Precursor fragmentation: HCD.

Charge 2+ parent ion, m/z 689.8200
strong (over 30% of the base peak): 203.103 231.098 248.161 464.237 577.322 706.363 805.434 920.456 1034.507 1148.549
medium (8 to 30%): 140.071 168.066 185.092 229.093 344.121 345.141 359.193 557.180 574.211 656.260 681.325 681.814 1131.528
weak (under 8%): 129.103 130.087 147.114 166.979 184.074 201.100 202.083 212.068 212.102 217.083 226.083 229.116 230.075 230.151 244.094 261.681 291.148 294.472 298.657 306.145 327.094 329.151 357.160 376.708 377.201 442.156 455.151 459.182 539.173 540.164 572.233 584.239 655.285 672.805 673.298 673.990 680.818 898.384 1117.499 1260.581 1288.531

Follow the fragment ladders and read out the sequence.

Given a precursor m/z of 689.8200 and a charge of 2+, the neutral mass equals 1377.625 Da.

In the y series, reading runs from the C-terminus and begins at water plus a proton (19.018):
y1 147.114: +128.096 = K
y2 248.161: +101.047 = T
y3 377.201: +129.040 = E
y4 464.237: +87.036 = S
y5 577.322: +113.085 = L/I
y6 706.363: +129.041 = E
y7 805.434: +99.071 = V
y8 920.456: +115.022 = D
y9 1034.507: +114.051 = N
y10 1148.549: +114.042 = N
From the end of the y ladder to the whole peptide (MH+): 230.08 = a gap consistent with E + T

Reading from the N-terminal end, the b series starts at a proton (1.007):
b2 231.098: +230.091 = a gap consistent with E + T, or M + V
b3 345.141: +114.043 = N
b4 459.182: +114.041 = N
b5 574.211: +115.029 = D

Combined: [230.091]NNDVELSETK. These steps give only the mass of each gap. L = Leu or Ile.

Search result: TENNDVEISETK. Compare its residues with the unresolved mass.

230.091: TE, 230.090 by calculation
Its calculated mass is 1377.626 Da, and the precursor gives 1377.625.

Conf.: high, 99%
Fragment annotation:
  129.103 y1-H2O
  130.087 y1-NH3
  147.114 y1
  201.100 internal NN-CO
  203.103 a2
  217.083 internal SE
  226.083 internal EN-H2O
  229.093 internal NN
  230.151 y2-H2O
  231.098 b2
  244.094 internal EN
  248.161 y2
  344.121 internal NND
  345.141 b3
  359.193 y3-H2O
  377.201 y3
  442.156 b4-NH3
  459.182 b4
  464.237 y4
  557.180 b5-NH3
  574.211 b5
  577.322 y5
  656.260 b6-NH3
  680.818 parent-H2O(2+)
  706.363 y6
  805.434 y7
  898.384 b8-NH3
  920.456 y8
  1034.507 y9
  1131.528 y10-NH3
  1148.549 y10